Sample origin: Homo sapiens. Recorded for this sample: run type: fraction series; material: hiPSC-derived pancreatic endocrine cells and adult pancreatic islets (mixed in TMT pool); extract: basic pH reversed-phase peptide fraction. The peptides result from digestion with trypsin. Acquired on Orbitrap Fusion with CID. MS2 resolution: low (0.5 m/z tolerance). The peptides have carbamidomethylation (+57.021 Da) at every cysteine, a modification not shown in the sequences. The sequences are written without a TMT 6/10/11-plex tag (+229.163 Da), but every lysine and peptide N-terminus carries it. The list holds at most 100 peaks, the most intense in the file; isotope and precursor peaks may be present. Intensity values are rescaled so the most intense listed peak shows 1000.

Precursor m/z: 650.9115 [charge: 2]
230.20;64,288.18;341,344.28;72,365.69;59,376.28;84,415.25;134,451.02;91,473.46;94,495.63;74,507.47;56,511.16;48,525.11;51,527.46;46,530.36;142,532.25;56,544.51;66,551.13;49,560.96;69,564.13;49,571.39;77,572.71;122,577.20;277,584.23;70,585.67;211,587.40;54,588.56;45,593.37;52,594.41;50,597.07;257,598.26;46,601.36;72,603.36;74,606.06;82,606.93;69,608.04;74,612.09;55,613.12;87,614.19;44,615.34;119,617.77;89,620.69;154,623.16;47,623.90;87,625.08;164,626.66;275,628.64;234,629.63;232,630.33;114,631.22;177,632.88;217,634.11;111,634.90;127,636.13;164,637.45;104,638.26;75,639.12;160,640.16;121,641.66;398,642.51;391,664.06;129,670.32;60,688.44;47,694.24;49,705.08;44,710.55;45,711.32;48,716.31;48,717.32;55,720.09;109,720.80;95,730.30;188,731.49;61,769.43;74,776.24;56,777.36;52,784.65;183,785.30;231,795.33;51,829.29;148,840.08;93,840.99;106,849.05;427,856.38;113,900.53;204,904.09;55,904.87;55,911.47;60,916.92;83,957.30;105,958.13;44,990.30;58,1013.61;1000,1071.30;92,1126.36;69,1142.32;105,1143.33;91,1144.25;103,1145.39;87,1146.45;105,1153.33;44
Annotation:
288.18 y2
571.39 y5
670.32 y6
769.43 y7
856.38 y8
344.28 b1
532.25 b3
631.22 b4
730.30 b5
829.29 b6
900.53 b7
1013.61 b8
603.36 a4
641.66 prec-H2O^2
731.49 b5 13C
Best match: NTSVVVALLR
Confidence: 99%
PTMs: only the fixed ones | Chemical formula: C55[13C]4H106N15[15N]O16 | Calculated mass: 1299.8077 Da | Precursor mass error: +0.6 ppm | Bond coverage: 8 of 9 | Taxon: Homo sapiens | Stretches of unproven order: L9-R10